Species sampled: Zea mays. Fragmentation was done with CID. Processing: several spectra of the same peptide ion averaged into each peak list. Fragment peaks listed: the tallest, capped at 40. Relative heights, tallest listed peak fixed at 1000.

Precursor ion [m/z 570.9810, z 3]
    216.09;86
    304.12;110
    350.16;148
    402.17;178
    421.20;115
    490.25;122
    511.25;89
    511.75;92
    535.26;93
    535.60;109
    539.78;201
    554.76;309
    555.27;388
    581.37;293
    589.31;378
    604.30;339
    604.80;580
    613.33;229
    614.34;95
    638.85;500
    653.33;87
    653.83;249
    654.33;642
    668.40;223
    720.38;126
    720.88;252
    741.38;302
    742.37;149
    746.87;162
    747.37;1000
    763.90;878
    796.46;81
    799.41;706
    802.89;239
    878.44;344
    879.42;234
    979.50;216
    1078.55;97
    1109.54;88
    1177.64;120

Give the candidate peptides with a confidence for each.
IASYVVVTHQHSTIR [0.99]

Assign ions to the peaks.
763.90 y13++
799.41 y14++
638.85 y11++
589.31 y10++
878.44 y7
741.38 y6
613.33 y5
979.50 y8
539.78 y9++
742.37 y6 isotope
350.16 SYV internal
720.38 y12++
490.25 y8++
1177.64 y10
421.20 ASYV internal
1078.55 y9
614.34 y5 isotope
653.33 b12-NH3++

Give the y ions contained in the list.
y5, y6, y7, y8, y9, y10, y11, y12, y13 and y14.

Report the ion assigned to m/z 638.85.
m/z 638.85 is due to y11++, that is, the last 11 residues (VVVTHQHSTIR), charge 2+.